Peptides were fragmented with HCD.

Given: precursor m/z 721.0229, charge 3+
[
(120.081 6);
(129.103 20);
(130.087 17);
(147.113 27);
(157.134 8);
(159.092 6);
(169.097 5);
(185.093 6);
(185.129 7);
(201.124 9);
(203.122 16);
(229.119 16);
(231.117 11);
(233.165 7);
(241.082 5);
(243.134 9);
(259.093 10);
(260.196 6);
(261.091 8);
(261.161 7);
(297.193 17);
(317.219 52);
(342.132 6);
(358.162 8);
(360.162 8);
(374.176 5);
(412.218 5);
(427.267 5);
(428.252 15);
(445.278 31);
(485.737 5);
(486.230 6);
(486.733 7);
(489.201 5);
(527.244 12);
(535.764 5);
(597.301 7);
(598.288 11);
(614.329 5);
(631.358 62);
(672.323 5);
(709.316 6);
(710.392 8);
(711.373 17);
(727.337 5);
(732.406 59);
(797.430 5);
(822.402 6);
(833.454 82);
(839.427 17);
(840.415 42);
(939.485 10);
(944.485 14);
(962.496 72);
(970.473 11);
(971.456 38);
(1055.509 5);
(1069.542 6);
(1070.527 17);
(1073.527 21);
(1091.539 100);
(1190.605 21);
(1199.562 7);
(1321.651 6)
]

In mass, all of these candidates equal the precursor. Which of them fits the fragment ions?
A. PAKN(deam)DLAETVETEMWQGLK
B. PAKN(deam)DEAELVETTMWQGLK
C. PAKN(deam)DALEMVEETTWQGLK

C, namely PAKN(deam)DALEMVEETTWQGLK. Matched b and y ions: 12 for A, 10 for B and 23 for C.

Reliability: very strong, 99%
Matched peaks: y1-H2O at 129.103, y1-NH3 at 130.087, y1 at 147.113, int. AL-CO at 157.134, immonium W at 159.092, b2 at 169.097, int. AL at 185.129, int. VE-CO at 201.124, int. MV-CO at 203.122, int. VE at 229.119, int. MV at 231.117, int. EE-H2O at 241.082, int. LE at 243.134, int. EE at 259.093, y2 at 260.196, int. EM at 261.091, b3 at 297.193, y3 at 317.219, int. VEE at 358.162, int. EMV at 360.162, int. LEM at 374.176, b4 at 412.218, y4-H2O at 427.267, y4-NH3 at 428.252, y4 at 445.278, b9 2+ at 486.230, b9 2+ 13C at 486.733, int. EMVE at 489.201, b5 at 527.244, b10 2+ at 535.764, b6 at 598.288, y5-NH3 at 614.329, y5 at 631.358, b7 at 711.373, y6 at 732.406, b8-H2O at 822.402, y7 at 833.454, b8 at 840.415, y8-H2O at 944.485, y8 at 962.496, b9 at 971.456, b10 at 1070.527, y9-H2O at 1073.527, y9 at 1091.539, y10 at 1190.605, b11 at 1199.562, y11 at 1321.651